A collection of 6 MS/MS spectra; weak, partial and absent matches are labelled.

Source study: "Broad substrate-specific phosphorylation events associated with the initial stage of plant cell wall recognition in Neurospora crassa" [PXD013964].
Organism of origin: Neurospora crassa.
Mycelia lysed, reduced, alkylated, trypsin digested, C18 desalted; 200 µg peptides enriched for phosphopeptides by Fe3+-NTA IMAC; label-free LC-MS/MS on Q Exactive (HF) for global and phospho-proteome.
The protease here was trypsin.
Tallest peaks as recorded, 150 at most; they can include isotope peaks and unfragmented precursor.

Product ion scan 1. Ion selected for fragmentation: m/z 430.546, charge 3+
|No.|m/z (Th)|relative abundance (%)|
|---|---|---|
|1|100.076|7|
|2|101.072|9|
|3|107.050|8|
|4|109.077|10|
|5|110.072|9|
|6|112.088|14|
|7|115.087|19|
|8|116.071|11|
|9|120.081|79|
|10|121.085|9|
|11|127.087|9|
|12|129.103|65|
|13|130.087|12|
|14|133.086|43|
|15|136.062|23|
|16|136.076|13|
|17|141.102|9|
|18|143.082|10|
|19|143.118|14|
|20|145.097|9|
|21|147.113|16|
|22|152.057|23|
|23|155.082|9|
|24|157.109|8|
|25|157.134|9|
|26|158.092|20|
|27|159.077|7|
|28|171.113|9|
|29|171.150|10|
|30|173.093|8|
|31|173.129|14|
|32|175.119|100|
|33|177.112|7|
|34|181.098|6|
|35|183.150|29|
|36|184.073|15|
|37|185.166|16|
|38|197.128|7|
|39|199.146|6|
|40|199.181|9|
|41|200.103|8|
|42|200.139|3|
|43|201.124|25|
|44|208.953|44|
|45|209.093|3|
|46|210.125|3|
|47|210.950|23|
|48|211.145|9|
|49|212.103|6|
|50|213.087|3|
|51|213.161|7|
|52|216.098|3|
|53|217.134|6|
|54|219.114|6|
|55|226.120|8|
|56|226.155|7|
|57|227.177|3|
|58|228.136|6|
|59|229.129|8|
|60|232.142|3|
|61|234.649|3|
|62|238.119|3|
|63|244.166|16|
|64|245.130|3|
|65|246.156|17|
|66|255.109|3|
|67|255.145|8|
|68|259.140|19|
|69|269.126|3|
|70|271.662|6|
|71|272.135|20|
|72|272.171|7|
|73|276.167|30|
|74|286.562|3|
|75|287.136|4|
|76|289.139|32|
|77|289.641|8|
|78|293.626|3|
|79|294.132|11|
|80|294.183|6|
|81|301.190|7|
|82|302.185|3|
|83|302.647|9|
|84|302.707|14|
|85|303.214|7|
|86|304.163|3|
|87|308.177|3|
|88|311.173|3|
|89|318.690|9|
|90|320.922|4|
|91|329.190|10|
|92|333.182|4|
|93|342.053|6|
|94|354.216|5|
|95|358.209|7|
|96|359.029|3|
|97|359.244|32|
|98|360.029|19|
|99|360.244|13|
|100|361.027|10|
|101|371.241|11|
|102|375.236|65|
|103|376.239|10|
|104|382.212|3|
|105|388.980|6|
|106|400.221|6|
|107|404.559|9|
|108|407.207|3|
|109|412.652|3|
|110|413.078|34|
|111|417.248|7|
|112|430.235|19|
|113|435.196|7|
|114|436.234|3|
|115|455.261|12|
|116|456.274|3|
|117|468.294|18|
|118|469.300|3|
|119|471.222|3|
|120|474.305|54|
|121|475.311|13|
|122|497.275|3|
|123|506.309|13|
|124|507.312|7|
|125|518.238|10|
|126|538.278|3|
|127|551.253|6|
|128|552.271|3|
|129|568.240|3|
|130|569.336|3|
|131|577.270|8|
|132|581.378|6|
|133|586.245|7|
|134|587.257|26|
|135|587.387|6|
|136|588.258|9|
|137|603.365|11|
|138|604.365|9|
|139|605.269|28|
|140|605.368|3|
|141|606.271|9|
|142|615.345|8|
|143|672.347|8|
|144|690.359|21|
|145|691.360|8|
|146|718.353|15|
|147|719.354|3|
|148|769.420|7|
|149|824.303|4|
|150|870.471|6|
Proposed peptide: RDYT[Phospho]SLVVTR
Confidence: about even, 55%
Alternative assignments: RDYTS[Phospho]LVVTR, about even, 40%
Protein: Serine/threonine-protein kinase bur1 (stk-1, Q871M9)
Species: Neurospora crassa
Labelled peaks under the best match:
* 175.119 = y1
* 276.167 = y2
* 375.236 = y3
* 474.305 = y4
* 587.387 = y5
* 272.135 = b2
* 435.196 = b3
* 157.109 = y1-H2O
* 158.092 = y1-NH3
* 259.140 = y2-NH3
* 358.209 = y3-NH3
* 255.109 = b2-NH3
* 518.238 = b4-H3PO4
* 605.269 = b5-H3PO4
* 718.353 = b6-H3PO4
* 407.207 = a3
* 112.088 = imm. R-NH3
* 136.076 = imm. Y
* 376.239 = y3 M+1
* 475.311 = y4 M+1
* 606.271 = b5-H3PO4 M+1
* 719.354 = b6-H3PO4 M+1

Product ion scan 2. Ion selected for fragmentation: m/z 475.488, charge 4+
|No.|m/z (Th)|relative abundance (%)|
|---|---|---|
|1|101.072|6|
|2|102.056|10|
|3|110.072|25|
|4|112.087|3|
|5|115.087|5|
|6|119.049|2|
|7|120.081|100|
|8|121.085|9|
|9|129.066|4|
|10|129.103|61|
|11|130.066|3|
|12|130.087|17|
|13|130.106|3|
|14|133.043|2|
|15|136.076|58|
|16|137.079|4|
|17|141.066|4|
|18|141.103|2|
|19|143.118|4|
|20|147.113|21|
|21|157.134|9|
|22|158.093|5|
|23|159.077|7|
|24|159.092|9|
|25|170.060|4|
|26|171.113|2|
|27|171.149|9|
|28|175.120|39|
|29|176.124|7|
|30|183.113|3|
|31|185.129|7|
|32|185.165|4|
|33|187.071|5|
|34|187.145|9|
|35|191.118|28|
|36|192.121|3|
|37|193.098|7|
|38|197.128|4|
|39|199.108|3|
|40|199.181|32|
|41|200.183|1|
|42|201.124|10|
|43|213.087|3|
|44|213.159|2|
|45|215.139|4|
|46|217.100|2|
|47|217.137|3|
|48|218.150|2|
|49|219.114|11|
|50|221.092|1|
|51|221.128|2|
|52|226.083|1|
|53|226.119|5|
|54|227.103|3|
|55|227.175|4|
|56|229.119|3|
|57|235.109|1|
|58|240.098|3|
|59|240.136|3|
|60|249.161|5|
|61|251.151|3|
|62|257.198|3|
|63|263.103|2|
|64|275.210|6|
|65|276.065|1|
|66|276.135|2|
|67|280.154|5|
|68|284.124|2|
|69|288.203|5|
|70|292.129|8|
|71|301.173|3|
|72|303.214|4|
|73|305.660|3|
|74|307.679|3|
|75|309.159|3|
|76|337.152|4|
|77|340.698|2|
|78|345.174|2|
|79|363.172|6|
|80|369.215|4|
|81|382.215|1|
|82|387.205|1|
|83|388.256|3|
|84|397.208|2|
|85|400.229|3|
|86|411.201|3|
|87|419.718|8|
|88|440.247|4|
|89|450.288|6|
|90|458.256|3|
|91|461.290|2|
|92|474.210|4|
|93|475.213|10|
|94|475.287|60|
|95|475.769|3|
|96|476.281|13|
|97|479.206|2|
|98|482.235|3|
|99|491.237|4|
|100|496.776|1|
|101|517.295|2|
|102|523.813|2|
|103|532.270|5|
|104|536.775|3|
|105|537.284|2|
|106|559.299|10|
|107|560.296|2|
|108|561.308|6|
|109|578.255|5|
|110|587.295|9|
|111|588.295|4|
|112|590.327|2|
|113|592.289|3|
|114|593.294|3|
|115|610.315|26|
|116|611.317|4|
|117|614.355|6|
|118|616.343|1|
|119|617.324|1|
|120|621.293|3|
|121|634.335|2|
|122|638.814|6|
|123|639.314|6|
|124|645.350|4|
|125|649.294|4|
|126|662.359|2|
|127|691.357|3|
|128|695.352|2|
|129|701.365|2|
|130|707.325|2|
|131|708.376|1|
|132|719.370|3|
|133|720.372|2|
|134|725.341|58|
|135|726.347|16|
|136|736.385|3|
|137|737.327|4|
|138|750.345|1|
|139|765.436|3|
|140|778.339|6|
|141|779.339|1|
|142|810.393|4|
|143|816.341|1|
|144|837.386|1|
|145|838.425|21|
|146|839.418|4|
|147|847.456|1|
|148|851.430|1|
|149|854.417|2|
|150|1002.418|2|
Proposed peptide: AFAGYLGEENKEEWKK
Confidence: highly likely, 90%
Calculated monoisotopic mass: 1897.9210 Da
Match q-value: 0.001
Protein: S-formylglutathione hydrolase (NCU00173, Q7RXB4)
Species: Neurospora crassa
Labelled peaks:
* 147.113 = y1
* 275.210 = y2
* 461.290 = y3
* 590.327 = y4
* 719.370 = y5
* 847.456 = y6
* 610.315 = y9²⁺
* 638.814 = y10²⁺
* 695.352 = y11²⁺
* 219.114 = b2
* 129.103 = y1-H2O
* 130.087 = y1-NH3
* 257.198 = y2-H2O
* 701.365 = y5-H2O
* 536.775 = y8-H2O²⁺
* 191.118 = a2
* 276.135 = int. FAG
* 292.129 = int. AGY
* 102.056 = imm. E
* 120.081 = imm. F
* 136.076 = imm. Y
* 159.092 = imm. W
* 121.085 = imm. F M+1
* 130.106 = y1-H2O M+1
* 137.079 = imm. Y M+1
* 192.121 = a2 M+1
* 639.314 = y10²⁺ M+1
* 720.372 = y5 M+1

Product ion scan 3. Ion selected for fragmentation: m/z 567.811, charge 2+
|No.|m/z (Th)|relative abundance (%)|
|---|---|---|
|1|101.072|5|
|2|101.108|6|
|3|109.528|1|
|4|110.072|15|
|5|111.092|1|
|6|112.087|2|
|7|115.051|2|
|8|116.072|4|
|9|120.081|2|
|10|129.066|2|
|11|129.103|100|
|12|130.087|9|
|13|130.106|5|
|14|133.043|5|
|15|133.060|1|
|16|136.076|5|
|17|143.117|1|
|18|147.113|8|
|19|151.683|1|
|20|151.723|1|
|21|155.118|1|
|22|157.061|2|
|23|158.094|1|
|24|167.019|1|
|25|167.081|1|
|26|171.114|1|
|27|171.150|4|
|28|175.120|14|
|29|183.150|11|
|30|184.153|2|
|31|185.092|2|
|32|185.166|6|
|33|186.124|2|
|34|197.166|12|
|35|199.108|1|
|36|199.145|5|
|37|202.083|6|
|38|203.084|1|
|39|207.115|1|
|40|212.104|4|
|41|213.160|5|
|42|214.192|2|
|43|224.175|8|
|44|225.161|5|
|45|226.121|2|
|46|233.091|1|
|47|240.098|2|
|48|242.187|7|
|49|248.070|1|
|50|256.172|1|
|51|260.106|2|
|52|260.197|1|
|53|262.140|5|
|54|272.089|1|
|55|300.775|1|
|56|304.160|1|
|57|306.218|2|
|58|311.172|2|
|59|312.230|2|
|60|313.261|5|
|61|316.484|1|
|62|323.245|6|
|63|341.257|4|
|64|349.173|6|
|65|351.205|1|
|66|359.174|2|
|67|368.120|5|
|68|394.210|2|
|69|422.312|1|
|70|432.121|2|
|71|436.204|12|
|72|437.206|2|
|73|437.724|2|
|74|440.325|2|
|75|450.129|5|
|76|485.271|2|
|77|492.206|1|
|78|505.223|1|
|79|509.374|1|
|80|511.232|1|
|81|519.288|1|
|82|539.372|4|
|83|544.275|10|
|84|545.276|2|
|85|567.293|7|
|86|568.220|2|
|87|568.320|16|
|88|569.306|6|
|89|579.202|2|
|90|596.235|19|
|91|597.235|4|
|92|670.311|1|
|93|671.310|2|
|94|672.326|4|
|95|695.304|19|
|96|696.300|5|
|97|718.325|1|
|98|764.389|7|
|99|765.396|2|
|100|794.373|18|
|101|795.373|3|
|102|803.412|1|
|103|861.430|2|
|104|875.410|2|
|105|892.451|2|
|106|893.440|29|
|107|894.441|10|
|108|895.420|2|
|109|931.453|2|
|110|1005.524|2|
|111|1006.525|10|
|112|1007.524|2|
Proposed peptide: KLVVVC[Carbamidomethyl]SSDK
Confidence: almost certain, 99%
Calculated monoisotopic mass: 1133.6114 Da
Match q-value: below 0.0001
Protein: ATP synthase subunit gamma (NCU09119, Q7S2M9)
Species: Neurospora crassa
Labelled peaks:
* 147.113 = y1
* 262.140 = y2
* 349.173 = y3
* 436.204 = y4
* 596.235 = y5
* 695.304 = y6
* 794.373 = y7
* 893.440 = y8
* 1006.525 = y9
* 242.187 = b2
* 341.257 = b3
* 440.325 = b4
* 129.103 = y1-H2O
* 130.087 = y1-NH3
* 224.175 = b2-H2O
* 225.161 = b2-NH3
* 323.245 = b3-H2O
* 422.312 = b4-H2O
* 101.108 = a1
* 214.192 = a2
* 313.261 = a3
* 312.230 = int. LVV
* 359.174 = int. VVC[Carbamidomethyl]
* 450.129 = int. C[Carbamidomethyl]SSD
* 133.043 = imm. C(cam)
* 130.106 = y1-H2O M+1
* 437.206 = y4 M+1
* 597.235 = y5 M+1
* 795.373 = y7 M+1
* 894.441 = y8 M+1
* 1007.524 = y9 M+1

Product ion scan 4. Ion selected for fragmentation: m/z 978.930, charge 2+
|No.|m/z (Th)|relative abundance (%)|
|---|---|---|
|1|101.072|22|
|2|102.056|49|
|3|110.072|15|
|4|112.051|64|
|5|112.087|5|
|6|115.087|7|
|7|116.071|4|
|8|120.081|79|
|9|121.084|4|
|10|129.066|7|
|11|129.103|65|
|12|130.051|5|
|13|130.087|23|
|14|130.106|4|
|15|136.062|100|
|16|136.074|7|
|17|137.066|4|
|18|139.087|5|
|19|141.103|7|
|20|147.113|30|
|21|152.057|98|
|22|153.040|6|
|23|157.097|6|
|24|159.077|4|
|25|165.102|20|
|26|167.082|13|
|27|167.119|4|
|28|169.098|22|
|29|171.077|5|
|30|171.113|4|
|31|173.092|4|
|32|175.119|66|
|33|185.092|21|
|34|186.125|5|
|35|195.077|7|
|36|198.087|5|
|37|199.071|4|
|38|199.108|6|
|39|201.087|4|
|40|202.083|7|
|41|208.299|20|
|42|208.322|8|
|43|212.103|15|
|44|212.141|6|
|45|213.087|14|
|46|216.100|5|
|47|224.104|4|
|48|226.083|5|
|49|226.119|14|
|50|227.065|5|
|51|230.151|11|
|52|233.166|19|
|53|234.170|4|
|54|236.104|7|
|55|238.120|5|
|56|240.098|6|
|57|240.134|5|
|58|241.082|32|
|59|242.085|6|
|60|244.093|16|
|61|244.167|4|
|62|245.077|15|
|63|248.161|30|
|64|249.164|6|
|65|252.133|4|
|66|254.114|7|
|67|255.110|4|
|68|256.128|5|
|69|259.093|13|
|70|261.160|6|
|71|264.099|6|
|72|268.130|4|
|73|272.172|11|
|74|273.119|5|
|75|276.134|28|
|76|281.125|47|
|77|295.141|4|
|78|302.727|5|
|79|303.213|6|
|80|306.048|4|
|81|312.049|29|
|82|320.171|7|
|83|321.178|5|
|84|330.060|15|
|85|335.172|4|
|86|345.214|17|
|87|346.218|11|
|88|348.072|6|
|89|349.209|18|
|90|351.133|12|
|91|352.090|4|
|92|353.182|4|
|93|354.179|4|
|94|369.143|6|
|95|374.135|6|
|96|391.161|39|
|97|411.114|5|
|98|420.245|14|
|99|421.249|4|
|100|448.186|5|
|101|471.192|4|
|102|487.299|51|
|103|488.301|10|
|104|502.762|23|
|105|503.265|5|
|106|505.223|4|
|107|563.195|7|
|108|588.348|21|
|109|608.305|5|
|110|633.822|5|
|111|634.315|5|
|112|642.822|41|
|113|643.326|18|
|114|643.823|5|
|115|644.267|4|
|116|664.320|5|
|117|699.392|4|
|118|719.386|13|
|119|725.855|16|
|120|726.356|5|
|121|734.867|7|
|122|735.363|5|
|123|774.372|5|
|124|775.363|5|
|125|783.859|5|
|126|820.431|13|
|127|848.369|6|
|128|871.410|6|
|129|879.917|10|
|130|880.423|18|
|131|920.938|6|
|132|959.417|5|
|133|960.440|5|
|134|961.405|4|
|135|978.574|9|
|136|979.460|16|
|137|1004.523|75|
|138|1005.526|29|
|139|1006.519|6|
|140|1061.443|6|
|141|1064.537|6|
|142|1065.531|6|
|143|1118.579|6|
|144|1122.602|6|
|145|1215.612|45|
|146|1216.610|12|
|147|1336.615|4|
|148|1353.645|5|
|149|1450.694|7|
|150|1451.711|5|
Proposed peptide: FQDPSS[Phospho]PNPSTMTPSKR
Confidence: highly likely, 95%
Calculated monoisotopic mass: 1955.8448 Da
Protein: Wings apart-like protein C-terminal domain-containing protein (NCU01445, Q1K4R4)
Species: Neurospora crassa
Labelled peaks:
* 175.119 = y1
* 303.213 = y2
* 487.299 = y4
* 588.348 = y5
* 719.386 = y6
* 820.431 = y7
* 1004.523 = y9
* 502.762 = y9²⁺
* 1215.612 = y11
* 608.305 = y11²⁺
* 783.859 = y14²⁺
* 276.134 = b2
* 391.161 = b3
* 642.822 = y12-H3PO4²⁺
* 734.867 = y14-H3PO4²⁺
* 374.135 = b3-NH3
* 471.192 = b4-NH3
* 644.267 = b6-H3PO4
* 352.090 = int. PSS[Phospho]
* 101.072 = imm. Q
* 112.087 = imm. R-NH3
* 120.081 = imm. F
* 121.084 = imm. F M+1
* 488.301 = y4 M+1
* 503.265 = y9²⁺ M+1
* 643.326 = y12-H3PO4²⁺ M+1
* 643.823 = y12-H3PO4²⁺ M+2
* 735.363 = y14-H3PO4²⁺ M+1
* 1005.526 = y9 M+1
* 1216.610 = y11 M+1

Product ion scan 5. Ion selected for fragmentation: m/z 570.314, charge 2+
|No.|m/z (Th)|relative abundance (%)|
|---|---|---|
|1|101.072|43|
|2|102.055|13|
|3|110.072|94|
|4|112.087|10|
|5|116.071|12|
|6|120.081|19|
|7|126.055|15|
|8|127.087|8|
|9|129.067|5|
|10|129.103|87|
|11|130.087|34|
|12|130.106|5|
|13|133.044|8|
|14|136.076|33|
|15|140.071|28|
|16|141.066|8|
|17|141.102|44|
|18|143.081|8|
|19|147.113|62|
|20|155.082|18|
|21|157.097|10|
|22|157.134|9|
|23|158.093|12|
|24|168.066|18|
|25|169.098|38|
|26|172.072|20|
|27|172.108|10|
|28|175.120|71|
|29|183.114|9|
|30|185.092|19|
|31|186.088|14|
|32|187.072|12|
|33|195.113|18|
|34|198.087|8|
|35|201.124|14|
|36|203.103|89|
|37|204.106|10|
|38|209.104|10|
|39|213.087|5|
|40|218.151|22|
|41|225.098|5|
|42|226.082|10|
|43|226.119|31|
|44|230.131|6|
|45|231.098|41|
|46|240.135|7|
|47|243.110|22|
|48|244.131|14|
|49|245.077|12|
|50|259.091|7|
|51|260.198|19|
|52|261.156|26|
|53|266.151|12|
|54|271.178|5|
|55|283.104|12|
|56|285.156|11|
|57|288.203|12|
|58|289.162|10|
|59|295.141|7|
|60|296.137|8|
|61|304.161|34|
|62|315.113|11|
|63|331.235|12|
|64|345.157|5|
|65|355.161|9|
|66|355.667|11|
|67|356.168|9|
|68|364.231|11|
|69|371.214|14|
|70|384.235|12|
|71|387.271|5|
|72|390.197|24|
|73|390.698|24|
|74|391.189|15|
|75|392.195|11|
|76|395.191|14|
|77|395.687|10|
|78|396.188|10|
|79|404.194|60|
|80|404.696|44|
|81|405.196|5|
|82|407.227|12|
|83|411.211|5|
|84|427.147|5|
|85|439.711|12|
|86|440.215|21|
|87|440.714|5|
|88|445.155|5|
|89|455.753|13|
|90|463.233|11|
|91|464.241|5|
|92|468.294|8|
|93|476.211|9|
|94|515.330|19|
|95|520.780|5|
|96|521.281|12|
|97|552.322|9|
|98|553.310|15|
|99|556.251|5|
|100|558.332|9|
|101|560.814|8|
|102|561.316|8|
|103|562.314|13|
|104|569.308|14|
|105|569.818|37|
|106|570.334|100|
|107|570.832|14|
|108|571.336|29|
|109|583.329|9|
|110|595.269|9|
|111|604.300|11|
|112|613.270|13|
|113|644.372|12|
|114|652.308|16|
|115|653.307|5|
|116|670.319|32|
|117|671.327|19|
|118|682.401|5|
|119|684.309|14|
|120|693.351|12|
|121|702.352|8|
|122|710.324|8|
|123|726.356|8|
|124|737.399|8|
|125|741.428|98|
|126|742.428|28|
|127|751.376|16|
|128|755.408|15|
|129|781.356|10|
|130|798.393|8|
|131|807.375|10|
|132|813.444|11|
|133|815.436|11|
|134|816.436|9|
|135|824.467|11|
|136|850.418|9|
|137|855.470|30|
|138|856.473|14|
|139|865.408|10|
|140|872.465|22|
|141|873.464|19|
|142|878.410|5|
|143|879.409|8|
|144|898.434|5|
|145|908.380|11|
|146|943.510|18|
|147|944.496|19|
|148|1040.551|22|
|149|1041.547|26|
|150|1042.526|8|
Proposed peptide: VGQNPEQVIR
Confidence: almost certain, 99%
Calculated monoisotopic mass: 1138.6095 Da
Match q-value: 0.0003
Protein: PDCD2 C terminal domain-containing protein (NCU09708, Q7S2R8)
Species: Neurospora crassa
Labelled peaks:
* 175.120 = y1
* 288.203 = y2
* 387.271 = y3
* 515.330 = y4
* 644.372 = y5
* 741.428 = y6
* 371.214 = y6²⁺
* 855.470 = y7
* 1040.551 = y9
* 520.780 = y9²⁺
* 157.097 = b2
* 285.156 = b3
* 158.093 = y1-NH3
* 271.178 = y2-NH3
* 129.103 = a2
* 101.072 = imm. Q
* 102.055 = imm. E
* 112.087 = imm. R-NH3
* 130.106 = a2 M+1
* 742.428 = y6 M+1
* 856.473 = y7 M+1
* 1041.547 = y9 M+1

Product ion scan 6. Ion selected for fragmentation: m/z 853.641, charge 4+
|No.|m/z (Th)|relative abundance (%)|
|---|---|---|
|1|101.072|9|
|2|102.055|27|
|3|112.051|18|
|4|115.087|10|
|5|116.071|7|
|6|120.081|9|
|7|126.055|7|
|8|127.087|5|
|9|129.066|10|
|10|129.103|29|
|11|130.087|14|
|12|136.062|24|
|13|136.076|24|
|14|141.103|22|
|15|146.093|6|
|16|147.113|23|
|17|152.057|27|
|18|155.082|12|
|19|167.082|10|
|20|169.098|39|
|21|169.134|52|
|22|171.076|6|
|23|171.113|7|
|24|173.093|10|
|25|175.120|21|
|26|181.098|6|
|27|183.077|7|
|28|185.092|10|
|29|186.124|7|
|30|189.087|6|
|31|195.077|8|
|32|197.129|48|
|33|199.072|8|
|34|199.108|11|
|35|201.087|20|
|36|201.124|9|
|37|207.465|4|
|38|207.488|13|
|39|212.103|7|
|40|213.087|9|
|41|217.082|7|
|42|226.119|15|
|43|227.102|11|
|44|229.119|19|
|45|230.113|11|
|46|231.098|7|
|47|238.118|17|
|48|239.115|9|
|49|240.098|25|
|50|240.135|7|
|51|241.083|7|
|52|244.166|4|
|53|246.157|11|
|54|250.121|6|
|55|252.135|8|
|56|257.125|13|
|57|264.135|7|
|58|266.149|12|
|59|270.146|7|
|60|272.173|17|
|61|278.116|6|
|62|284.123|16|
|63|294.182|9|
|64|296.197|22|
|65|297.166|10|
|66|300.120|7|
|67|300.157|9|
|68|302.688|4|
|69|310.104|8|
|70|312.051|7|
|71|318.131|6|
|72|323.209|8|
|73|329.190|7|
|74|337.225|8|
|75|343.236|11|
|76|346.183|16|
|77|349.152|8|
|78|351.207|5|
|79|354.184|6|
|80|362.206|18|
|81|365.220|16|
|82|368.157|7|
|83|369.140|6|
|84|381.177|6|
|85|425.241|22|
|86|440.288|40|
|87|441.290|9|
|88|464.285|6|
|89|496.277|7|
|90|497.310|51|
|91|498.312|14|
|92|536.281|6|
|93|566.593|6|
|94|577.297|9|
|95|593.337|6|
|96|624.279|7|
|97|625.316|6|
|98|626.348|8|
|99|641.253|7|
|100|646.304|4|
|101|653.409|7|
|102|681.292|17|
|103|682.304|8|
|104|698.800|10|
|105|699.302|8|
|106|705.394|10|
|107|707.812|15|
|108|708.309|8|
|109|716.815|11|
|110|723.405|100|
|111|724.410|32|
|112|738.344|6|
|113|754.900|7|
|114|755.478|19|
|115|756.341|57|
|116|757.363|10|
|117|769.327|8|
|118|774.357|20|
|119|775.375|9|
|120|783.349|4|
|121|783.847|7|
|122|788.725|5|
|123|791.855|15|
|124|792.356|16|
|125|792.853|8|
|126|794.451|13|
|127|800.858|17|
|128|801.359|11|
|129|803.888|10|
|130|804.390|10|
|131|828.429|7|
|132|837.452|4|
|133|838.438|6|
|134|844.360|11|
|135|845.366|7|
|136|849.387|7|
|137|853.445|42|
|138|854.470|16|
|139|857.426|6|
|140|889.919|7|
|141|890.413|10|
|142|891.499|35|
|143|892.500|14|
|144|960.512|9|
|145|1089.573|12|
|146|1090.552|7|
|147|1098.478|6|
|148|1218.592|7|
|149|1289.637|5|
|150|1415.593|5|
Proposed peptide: QQETNGEKAESET[Phospho]PAPVVEAEESPAPEGPPVK
Confidence: less likely, 30%
Alternative assignments: QQETNGEKAES[Phospho]ETPAPVVEAEESPAPEGPPVK, less likely, 25%; QQETNGEKAESETPAPVVEAEES[Phospho]PAPEGPPVK, less likely, 25%
Protein: Uncharacterized protein (NCU07409, Q7S0U6)
Species: Neurospora crassa
Labelled peaks under the best match:
* 147.113 = y1
* 343.236 = y3
* 440.288 = y4
* 497.310 = y5
* 626.348 = y6
* 723.405 = y7
* 362.206 = y7²⁺
* 891.499 = y9
* 257.125 = b2
* 129.103 = y1-H2O
* 130.087 = y1-NH3
* 705.394 = y7-H2O
* 960.512 = y10-H2O
* 1090.552 = y11-NH3
* 1218.592 = y12-H2O
* 1289.637 = y13-H2O
* 239.115 = b2-H2O
* 240.098 = b2-NH3
* 368.157 = b3-H2O
* 369.140 = b3-NH3
* 641.253 = b6-NH3
* 1098.478 = b10-NH3
* 707.812 = b13-H3PO4²⁺
* 756.341 = b14-H3PO4²⁺
* 791.855 = b15-H3PO4²⁺
* 889.919 = b17-H3PO4²⁺
* 101.072 = a1
* 849.387 = p-NH3⁴⁺
* 252.135 = int. GPP
* 266.149 = int. PAP
* 284.123 = int. PEG
* 294.182 = int. PPV
* 296.197 = int. PVV
* 300.157 = int. VEA
* 365.220 = int. PAPV
* 381.177 = int. PEGP
* 425.241 = int. PVVE
* 464.285 = int. PAPVV
* 496.277 = int. PVVEA
* 577.297 = int. PEGPPV
* 102.055 = imm. E
* 441.290 = y4 M+1
* 498.312 = y5 M+1
* 708.309 = b13-H3PO4²⁺ M+1
* 724.410 = y7 M+1
* 792.356 = b15-H3PO4²⁺ M+1
* 792.853 = b15-H3PO4²⁺ M+2
* 890.413 = b17-H3PO4²⁺ M+1
* 892.500 = y9 M+1